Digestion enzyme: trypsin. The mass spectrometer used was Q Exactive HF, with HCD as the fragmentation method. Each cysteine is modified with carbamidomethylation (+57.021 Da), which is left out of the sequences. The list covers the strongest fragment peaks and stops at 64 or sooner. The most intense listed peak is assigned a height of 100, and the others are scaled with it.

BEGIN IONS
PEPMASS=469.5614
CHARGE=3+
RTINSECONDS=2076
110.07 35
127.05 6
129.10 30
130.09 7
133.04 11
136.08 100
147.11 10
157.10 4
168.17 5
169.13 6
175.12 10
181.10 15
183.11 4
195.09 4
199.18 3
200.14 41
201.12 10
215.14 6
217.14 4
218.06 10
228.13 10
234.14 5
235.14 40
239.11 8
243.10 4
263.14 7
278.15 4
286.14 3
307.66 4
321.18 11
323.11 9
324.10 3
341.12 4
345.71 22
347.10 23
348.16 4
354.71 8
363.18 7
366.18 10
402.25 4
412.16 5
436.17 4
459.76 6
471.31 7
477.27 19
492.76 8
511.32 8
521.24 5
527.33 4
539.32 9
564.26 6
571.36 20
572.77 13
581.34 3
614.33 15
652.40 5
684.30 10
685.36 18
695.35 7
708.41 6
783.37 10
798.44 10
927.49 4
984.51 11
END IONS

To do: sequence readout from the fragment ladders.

A precursor at m/z 469.5614 with charge 3+ means a neutral mass of 1405.662 Da.

y-ion ladder, read starting at the C-terminus, from H2O plus a proton (19.018):
y1 147.11: +128.09 = K
y2 234.14: +87.03 = S
y3 321.18: +87.04 = S
y? 477.27: +156.09 = a gap (could be R, or G + V, in either order)
y? 614.33: +137.06 = H
y? 685.36: +71.03 = A
y? 798.44: +113.08 = L/I
y? 927.49: +129.05 = E
y? 984.51: +57.02 = G
Subtracting the last y ion from MH+: 422.16 = an unresolved gap

Sequence with mass gaps: [422.16 Da]GELAH[156.09 Da]SSK. Read L as L or I.

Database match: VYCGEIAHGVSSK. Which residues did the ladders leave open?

VYC(cam) weighs 422.162, for the gap of 422.16.
GV weighs 156.090, for the gap of 156.09.
Total: 1405.666 Da calculated, 1405.662 Da from the precursor.

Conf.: confident
Peak annotations: 136.08 [immonium Y], 235.14 [a2], 110.07 [immonium H], 129.10 [y1-H2O], 347.10 [internal CGE], 477.27 [y5], 685.36 [y7], 614.33 [y6], 572.77 [y11++], 984.51 [y10], 133.04 [immonium C(cam)], 321.18 [y3], 798.44 [y8], 218.06 [internal CG], 147.11 [y1], 492.76 [y10++], 263.14 [b2], 130.09 [y1-NH3], 564.26 [y11-NH3++], 234.14 [y2], 195.09 [internal HG], 927.49 [y9], 307.66 [y6++], 157.10 [internal GV], 324.10 [internal YC]